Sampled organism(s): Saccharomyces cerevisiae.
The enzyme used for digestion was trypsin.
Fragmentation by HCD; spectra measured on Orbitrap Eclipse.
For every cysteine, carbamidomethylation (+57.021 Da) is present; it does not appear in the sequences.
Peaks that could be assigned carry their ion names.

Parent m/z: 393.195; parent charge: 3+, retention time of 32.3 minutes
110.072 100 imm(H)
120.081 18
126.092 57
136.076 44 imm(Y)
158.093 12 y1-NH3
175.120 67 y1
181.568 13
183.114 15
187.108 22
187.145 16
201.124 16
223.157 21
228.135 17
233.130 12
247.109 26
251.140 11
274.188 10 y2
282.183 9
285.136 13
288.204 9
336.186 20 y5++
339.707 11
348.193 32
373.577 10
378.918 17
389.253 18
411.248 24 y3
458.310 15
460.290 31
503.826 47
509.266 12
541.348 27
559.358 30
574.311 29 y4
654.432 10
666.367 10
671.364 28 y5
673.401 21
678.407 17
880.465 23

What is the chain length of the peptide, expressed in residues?
Residues: 9.

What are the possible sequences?
EYDVPYHVR
Certainty: 99%

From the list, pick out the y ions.
y1, y2, y3, y4 and y5.

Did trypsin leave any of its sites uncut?
It has none.